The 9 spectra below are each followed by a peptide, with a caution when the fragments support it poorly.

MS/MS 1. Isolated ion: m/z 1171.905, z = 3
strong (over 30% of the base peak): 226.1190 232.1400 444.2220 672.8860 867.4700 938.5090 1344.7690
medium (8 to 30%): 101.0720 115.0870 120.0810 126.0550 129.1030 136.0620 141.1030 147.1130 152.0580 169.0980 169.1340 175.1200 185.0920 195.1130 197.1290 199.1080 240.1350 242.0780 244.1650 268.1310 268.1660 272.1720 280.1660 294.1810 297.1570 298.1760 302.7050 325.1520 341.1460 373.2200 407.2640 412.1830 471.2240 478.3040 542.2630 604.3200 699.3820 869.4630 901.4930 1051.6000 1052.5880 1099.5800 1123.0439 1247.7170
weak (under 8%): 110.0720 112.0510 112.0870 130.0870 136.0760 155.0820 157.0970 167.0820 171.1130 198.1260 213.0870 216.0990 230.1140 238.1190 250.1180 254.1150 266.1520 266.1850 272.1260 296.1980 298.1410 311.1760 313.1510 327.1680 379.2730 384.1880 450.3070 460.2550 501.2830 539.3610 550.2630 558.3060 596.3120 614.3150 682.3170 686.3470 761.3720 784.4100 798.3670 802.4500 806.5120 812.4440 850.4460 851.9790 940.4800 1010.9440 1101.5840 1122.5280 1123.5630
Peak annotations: imm(Q) 101.0720; imm(R-NH3) 112.0870; imm(F) 120.0810; y1 175.1200; int(APA) 240.1350; b3-H3PO4 242.0780; int(PSS-H2O) 254.1150; int(APP) 266.1520; int(VAP) 268.1660; int(PSS) 272.1260; int(PPV) 294.1810; int(QPS) 313.1510; int(TPQ) 327.1680; b4-H3PO4 341.1460; y3 373.2200; int(PPVL) 407.2640; b5-H3PO4 412.1830; int(PPVLA) 478.3040; y4 501.2830; int(PSTITN) 614.3150; y13++ 672.8860; y6 699.3820; y8-NH3 850.4460; y8 867.4700; y9 938.5090; y10 1051.6000; y12 1247.7170; y13 1344.7690
Interpretation: DGS[+79.9663]VAPSTITNFTETPQPSSAPPVLAPAPTQPTR isolated at M+1
Conf.: low
Other candidates: DGSVAPS[+79.9663]TITNFTETPQPSSAPPVLAPAPTQPTR isolated at M+1 (very low); DGSVAPST[+79.9663]ITNFTETPQPSSAPPVLAPAPTQPTR isolated at M+1 (very low); DGSVAPSTIT[+79.9663]NFTETPQPSSAPPVLAPAPTQPTR isolated at M+1 (very low)
Positional isomers that this scan does not fully resolve.
From protein: SNF2-family ATP dependent chromatin remodeling factor snf21 (crf3-1, Q7RYI6); Location: 1402-1435

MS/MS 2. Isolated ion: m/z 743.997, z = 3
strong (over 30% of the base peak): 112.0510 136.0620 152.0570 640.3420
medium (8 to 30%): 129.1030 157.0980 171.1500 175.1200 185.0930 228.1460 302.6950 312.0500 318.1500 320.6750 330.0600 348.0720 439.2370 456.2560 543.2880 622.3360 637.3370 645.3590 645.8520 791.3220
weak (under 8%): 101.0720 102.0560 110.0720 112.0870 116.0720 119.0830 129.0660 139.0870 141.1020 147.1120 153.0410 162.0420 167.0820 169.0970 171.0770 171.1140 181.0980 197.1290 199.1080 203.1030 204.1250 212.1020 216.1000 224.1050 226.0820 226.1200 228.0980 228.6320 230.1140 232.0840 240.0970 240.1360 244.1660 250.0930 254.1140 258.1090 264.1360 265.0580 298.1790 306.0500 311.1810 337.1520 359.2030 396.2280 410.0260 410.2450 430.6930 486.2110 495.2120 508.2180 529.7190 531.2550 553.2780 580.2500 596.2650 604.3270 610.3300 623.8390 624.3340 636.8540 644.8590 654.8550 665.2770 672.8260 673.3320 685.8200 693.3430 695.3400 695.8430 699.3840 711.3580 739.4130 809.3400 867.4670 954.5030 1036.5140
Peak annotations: imm(Q) 101.0720; imm(R-NH3) 112.0870; y1 175.1200; int(SGA) 216.1000; b2 228.1460; y4++ 228.6320; b3-H3PO4 311.1810; y6++ 320.6750; y3 359.2030; b4-H3PO4 439.2370; y4 456.2560; b9-H3PO4++ 495.2120; y5 543.2880; y6-H2O 622.3360; y6 640.3420; b5 665.2770; b7-H3PO4 711.3580; y7 739.4130; b7-H2O 791.3220; b7 809.3400; y9 867.4670; y10 954.5030
Interpretation: RAT[+79.9663]QQGSPT[+79.9663]STSGAVPSPPSR isolated at M+1
Conf.: low
Other candidates: RAT[+79.9663]QQGSPTS[+79.9663]TSGAVPSPPSR isolated at M+1 (very low); RAT[+79.9663]QQGSPTST[+79.9663]SGAVPSPPSR isolated at M+1 (very low); RAT[+79.9663]QQGS[+79.9663]PTSTSGAVPSPPSR isolated at M+1 (very low)
Positional isomers that this scan does not fully resolve.
From protein: Serine/threonine-protein kinase apg-1 (apg-1, Q7RX99); Location: 544-564

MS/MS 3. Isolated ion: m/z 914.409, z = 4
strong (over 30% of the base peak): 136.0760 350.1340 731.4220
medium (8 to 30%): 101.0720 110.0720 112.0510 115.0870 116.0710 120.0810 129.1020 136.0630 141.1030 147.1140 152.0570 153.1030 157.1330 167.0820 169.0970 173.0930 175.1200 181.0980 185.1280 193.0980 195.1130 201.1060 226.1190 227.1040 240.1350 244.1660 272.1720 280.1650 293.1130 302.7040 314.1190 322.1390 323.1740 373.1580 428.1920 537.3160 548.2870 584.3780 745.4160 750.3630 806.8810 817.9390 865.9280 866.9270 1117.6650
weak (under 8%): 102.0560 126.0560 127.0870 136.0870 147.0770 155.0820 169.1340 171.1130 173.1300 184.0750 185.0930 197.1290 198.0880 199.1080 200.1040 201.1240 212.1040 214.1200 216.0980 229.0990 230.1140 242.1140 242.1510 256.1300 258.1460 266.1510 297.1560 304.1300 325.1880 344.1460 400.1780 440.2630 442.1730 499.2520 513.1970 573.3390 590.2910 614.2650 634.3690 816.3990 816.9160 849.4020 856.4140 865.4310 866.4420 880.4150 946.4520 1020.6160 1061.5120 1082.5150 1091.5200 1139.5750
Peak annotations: nothing assigned
Interpretation: unidentified

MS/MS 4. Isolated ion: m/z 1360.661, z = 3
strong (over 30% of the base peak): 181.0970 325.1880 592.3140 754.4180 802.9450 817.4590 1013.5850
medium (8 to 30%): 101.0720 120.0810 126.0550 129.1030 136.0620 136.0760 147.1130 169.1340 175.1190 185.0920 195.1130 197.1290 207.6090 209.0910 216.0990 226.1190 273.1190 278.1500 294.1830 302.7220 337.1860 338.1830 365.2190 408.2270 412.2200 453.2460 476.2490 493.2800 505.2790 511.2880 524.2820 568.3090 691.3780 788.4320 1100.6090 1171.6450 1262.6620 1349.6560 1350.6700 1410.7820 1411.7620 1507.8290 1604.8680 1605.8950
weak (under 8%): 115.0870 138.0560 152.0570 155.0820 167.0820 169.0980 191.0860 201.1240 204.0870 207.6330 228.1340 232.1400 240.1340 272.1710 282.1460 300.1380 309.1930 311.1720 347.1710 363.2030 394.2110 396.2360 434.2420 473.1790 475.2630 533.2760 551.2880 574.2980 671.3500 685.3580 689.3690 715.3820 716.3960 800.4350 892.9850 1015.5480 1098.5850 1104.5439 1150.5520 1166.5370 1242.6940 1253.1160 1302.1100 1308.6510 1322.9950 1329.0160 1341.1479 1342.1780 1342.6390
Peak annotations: imm(Q) 101.0720; imm(F) 120.0810; y1-H2O 129.1030; y1 147.1130; int(PAA) 240.1340; int(SGQ) 273.1190; y2 294.1830; int(NVP) 311.1720; int(PVQ) 325.1880; int(PPAA) 337.1860; int(QAF) 347.1710; int(PPPA) 363.2030; y3 365.2190; int(PPAAA) 408.2270; int(PSLN) 412.2200; int(PPPAA) 434.2420; int(PQVQ) 453.2460; y4-NH3 476.2490; y4 493.2800; int(PPPAAA) 505.2790; int(PSLNV) 511.2880; int(PQVQA) 524.2820; int(PQVQAF) 671.3500; y15++ 754.4180; y7-NH3 800.4350; y16++ 802.9450; y7 817.4590; y18-H2O++ 892.9850; y9 1013.5850; y22-H3PO4++ 1098.5850; y10 1100.6090; y11 1171.6450; y12 1242.6940; y14 1410.7820; y15 1507.8290; y16 1604.8680
Interpretation: SM[+15.9949]SGQSFDDVFGPSLNVPVQS[+79.9663]PTPPPAAASPVPQVQAFK isolated at M+2
Conf.: low
Other candidates: SM[+15.9949]SGQSFDDVFGPSLNVPVQSPT[+79.9663]PPPAAASPVPQVQAFK isolated at M+2 (very low); SM[+15.9949]SGQS[+79.9663]FDDVFGPSLNVPVQSPTPPPAAASPVPQVQAFK isolated at M+2 (very low); S[+79.9663]M[+15.9949]SGQSFDDVFGPSLNVPVQSPTPPPAAASPVPQVQAFK isolated at M+2 (very low)
Positional isomers that this scan does not fully resolve.

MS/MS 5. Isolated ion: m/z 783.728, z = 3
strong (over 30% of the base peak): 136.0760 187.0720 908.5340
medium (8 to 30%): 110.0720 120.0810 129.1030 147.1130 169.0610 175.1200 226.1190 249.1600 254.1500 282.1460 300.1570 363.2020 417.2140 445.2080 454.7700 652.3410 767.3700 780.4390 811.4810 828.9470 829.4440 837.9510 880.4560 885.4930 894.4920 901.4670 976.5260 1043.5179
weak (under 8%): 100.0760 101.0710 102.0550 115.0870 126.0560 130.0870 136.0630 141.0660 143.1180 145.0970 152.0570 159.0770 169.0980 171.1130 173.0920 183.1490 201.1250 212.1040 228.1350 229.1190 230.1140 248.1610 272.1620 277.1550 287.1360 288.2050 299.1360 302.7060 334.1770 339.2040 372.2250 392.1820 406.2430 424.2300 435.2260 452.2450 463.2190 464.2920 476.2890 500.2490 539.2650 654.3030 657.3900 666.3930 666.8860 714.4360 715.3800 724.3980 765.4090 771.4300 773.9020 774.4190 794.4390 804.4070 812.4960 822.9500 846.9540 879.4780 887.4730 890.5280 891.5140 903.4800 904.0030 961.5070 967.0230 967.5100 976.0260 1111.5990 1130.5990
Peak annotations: a1 102.0550; y1-H2O 129.1030; y1-NH3 130.0870; imm(Y) 136.0760; int(GL-CO) 143.1180; y1 147.1130; a2 159.0770; b2-H2O 169.0610; int(GL) 171.1130; b2 187.0720; int(LD-CO) 201.1250; int(PGG) 212.1040; int(GGI) 228.1350; int(LD) 229.1190; int(LY-CO) 249.1600; a3 272.1620; int(LY) 277.1550; b3-H2O 282.1460; b3 300.1570; int(GLY) 334.1770; int(YLD) 392.1820; y8++ 406.2430; a4 435.2260; b4-H2O 445.2080; y9++ 454.7700; b4 463.2190; int(DIDR) 500.2490; y13-H3PO4++ 666.3930; y7 714.4360; y13++ 715.3800; y15-H3PO4++ 780.4390; b7 804.4070; y8 811.4810; y16-H3PO4++ 837.9510; y9-H2O 890.5280; y9-NH3 891.5140; y17-H3PO4++ 894.4920; y9 908.5340; y18-H3PO4++ 976.0260; y18-H3PO4++ 13C 976.5260
Interpretation: EGLYLDIDRPST[+79.9663]PPGGIRPSK isolated at M+1
Conf.: medium
Other candidates: EGLYLDIDRPS[+79.9663]TPPGGIRPSK isolated at M+1 (very low)
Positional isomers that this scan does not fully resolve.
From protein: IEC3 subunit of the Ino80 complex, chromatin re-modelling-domain-containing protein (NCU03858, Q7RW76); Location: 128-148

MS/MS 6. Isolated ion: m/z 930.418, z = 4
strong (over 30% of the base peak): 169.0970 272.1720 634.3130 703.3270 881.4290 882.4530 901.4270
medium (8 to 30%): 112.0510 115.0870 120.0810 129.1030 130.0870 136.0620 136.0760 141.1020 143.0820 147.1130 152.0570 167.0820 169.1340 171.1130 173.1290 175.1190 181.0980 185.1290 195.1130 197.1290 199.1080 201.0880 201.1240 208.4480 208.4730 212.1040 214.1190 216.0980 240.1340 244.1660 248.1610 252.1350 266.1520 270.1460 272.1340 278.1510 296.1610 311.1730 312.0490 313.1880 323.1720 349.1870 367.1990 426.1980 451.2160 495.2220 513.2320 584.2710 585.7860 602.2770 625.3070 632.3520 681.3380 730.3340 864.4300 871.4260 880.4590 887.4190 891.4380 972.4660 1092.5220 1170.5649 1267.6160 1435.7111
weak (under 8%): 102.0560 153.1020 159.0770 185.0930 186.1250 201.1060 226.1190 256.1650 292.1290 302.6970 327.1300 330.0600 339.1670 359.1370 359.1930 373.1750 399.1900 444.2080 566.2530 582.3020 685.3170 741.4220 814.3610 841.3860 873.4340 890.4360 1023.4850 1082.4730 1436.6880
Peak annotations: imm(E) 102.0560; y1-H2O 129.1030; y1-NH3 130.0870; y1 147.1130; a2 173.1290; b2 201.1240; int(AAA) 214.1190; b3-H2O 240.1340; y2 248.1610; int(PAT-H2O) 252.1350; int(IAA) 256.1650; int(PAP) 266.1520; int(PAT) 270.1460; int(PTP-H2O) 278.1510; int(PTP) 296.1610; int(AAAP) 311.1730; int(PND) 327.1300; y3-H2O 359.1930; int(APPT) 367.1990; b4 373.1750; b5-H2O 426.1980; b5 444.2080; y8++ 451.2160; b6-H2O 513.2320; b7-H2O 584.2710; y11++ 585.7860; b7 602.2770; y12-H2O++ 625.3070; y12++ 634.3130; y6-H2O 685.3170; y6 703.3270; y8 901.4270; y9 972.4660; y11 1170.5649; y12 1267.6160; y14 1435.7111
Interpretation: SLGDASAPATS[+79.9663]PTPDSGS[+79.9663]PVIAAAPAPPTAPTPNDETK isolated at M+2
Conf.: very low
Other candidates: SLGDASAPATS[+79.9663]PT[+79.9663]PDSGSPVIAAAPAPPTAPTPNDETK isolated at M+2 (very low); SLGDASAPATSPT[+79.9663]PDSGS[+79.9663]PVIAAAPAPPTAPTPNDETK isolated at M+2 (very low); SLGDASAPATS[+79.9663]PTPDS[+79.9663]GSPVIAAAPAPPTAPTPNDETK isolated at M+2 (very low)
Positional isomers that this scan does not fully resolve.

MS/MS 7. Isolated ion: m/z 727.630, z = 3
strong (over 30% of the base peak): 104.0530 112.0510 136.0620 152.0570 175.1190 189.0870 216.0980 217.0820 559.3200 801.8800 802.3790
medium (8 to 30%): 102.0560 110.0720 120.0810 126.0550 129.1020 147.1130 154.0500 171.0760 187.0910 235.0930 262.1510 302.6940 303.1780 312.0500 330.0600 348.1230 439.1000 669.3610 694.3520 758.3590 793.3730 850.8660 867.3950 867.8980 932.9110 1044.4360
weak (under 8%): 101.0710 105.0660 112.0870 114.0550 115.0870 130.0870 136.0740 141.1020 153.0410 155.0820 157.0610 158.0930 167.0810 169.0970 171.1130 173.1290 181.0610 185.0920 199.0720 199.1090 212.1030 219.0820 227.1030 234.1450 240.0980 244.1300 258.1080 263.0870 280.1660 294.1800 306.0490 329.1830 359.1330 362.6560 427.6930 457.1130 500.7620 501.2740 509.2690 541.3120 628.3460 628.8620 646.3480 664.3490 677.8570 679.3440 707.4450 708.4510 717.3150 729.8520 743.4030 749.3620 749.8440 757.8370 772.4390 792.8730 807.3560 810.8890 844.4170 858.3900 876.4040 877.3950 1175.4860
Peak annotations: imm(E) 102.0560; imm(M) 104.0530; imm(R-NH3) 112.0870; y1-NH3 158.0930; y1 175.1190; a2 189.0870; b2-H2O 199.0720; b2 217.0820; y2 262.1510; y5++ 280.1660; b3 348.1230; y9-H3PO4++ 500.7620; y5-H2O 541.3120; y5 559.3200; y6-H2O 628.3460; y6 646.3480; y14-H3PO4++ 729.8520; y16-H3PO4++ 801.8800; y16-H3PO4++ 13C 802.3790; y15++ 807.3560; y8-H3PO4 844.4170; y16++ 850.8660; y17-H3PO4++ 867.3950; y17-H3PO4++ 13C 867.8980; y18-H3PO4++ 932.9110
Interpretation: SEMMSGGSNAERS[+79.9663]ESPSISR isolated at M+2
Conf.: medium
Other candidates: SEMMSGGSNAERSES[+79.9663]PSISR isolated at M+2 (very low)
Positional isomers that this scan does not fully resolve.
From protein: Na(+)/H(+) antiporter 2 (NCU00430, Q7RXS9); Location: 897-916

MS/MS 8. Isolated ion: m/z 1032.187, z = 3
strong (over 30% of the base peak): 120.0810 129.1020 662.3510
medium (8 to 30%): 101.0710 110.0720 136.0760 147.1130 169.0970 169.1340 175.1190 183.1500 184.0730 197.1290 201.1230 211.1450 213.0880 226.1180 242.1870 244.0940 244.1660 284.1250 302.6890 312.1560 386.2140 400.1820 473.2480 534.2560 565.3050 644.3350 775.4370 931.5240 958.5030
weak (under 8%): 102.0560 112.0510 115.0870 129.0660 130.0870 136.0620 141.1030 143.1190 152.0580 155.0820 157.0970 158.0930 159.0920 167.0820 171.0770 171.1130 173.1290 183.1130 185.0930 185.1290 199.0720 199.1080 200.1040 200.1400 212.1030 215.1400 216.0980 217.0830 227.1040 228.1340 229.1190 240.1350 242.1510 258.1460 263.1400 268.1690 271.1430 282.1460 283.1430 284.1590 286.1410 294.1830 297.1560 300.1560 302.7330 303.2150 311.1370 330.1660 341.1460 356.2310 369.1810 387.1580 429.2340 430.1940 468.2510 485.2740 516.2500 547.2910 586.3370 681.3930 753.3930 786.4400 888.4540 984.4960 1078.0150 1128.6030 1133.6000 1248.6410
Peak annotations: imm(Q) 101.0710; imm(E) 102.0560; imm(F) 120.0810; y1-H2O 129.1020; y1-NH3 130.0870; y1 147.1130; b2 242.1870; int(PPS) 282.1460; int(PVS) 284.1590; y2 294.1830; int(LDA) 300.1560; int(NEP) 341.1460; b3 356.2310; int(PPSS) 369.1810; y4 468.2510; b4 485.2740; int(PPSSF) 516.2500; y5-H2O 547.2910; y5 565.3050; y6-H2O 644.3350; y6 662.3510; b6 681.3930; y7 775.4370; y9 931.5240; y11 1133.6000; y12 1248.6410
Interpretation: LKNEPVSS[+79.9663]PMKLEAQLDAMGVIPPSSFK isolated at M+1
Conf.: low
Other candidates: LKNEPVS[+79.9663]SPMKLEAQLDAMGVIPPSSFK isolated at M+1 (very low)
Positional isomers that this scan does not fully resolve.
From protein: DNA polymerase alpha subunit B (NCU03597, Q1K7S4); Location: 142-169

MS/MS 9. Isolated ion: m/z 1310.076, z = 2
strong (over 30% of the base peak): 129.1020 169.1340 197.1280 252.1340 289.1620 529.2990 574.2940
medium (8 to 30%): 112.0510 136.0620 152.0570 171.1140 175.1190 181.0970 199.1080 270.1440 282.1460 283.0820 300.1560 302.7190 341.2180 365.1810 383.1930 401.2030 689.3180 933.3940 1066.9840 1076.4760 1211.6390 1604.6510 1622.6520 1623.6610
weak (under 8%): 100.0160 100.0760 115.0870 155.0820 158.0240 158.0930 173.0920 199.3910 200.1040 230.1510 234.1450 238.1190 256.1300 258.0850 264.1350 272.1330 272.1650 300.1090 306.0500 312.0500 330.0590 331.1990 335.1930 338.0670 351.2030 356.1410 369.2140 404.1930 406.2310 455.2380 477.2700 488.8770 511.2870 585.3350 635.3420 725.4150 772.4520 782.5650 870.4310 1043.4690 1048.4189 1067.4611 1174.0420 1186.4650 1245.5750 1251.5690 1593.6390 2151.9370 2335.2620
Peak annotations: b2-H2O 155.0820; y1-NH3 158.0930; b2 173.0920; y1 175.1190; b3-H2O 252.1340; b3 270.1440; y2-NH3 272.1330; int(PTT-H2O) 282.1460; y2 289.1620; int(PTT) 300.1560; int(TTK) 331.1990; a4 341.2180; b4-H2O 351.2030; b4 369.2140; int(PTTT) 401.2030; y3 404.1930; int(PTTTK) 529.2990; y5 574.2940; y6 689.3180; y8 933.3940; y9 1048.4189; y22-H3PO4++ 1174.0420; y15-H3PO4 1622.6520; y15-H3PO4 13C 1623.6610
Interpretation: ATPVPTTTKPAS[+79.9663]YSSDEDDGIDNR isolated at M+2
Conf.: very low
Other candidates: ATPVPTTTKPASYSS[+79.9663]DEDDGIDNR isolated at M+2 (very low); ATPVPTTTKPASYS[+79.9663]SDEDDGIDNR isolated at M+2 (very low)
Positional isomers that this scan does not fully resolve.

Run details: Organism: Neurospora crassa. Protease: trypsin. These spectra were measured on Q Exactive.